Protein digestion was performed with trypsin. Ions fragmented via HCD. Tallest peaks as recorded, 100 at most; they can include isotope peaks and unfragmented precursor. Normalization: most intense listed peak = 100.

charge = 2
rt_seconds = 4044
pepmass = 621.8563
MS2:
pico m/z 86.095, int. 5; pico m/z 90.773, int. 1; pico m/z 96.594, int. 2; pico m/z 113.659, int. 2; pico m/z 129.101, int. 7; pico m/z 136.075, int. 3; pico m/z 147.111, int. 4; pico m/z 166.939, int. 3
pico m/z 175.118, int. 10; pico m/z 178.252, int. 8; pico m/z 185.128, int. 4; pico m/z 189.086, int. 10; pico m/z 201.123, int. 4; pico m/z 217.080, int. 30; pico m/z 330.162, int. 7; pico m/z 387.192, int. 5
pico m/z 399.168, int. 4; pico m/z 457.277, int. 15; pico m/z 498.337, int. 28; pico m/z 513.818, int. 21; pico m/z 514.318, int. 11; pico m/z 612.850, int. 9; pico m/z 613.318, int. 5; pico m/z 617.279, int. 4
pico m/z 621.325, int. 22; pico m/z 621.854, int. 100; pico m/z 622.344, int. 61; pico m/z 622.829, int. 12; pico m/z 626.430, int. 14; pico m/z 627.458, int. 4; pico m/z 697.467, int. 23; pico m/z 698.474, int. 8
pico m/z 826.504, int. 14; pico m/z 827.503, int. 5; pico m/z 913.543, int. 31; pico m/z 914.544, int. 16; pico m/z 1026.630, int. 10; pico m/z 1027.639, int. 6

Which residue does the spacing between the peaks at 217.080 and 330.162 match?
Peak-to-peak difference 113.082; matches leucine or isoleucine (L/I), residue mass 113.084.

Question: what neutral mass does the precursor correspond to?
Using (m/z − 1.00728) × 2, the mass is 1241.698 Da.

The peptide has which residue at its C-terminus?
R (arginine).

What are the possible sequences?
SELSEAKPLIR
Certainty: confident, 99%

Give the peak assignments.
L/I immonium 86.095
y1 175.118
a2 189.086
internal-LS 201.123
b2 217.080
b3 330.162
y8^2 457.277
y4 498.337
y9^2 513.818
y9^2 13C 514.318
precursor-H2O^2 612.850
b6 617.279
precursor^2 621.854
y5 626.430
y6 697.467
y6 13C 698.474
y7 826.504
y7 13C 827.503
y8 913.543
y8 13C 914.544
y9 1026.630
y9 13C 1027.639

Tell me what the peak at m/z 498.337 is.
m/z 498.337: y4, the last 4 residues (PLIR), charge 1+.

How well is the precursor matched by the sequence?
m/z (calc) = 621.8563; error = +0.1 ppm.

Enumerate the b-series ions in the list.
b2, b3 and b6.

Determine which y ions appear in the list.
y1, y4, y5, y6, y7, y8 and y9.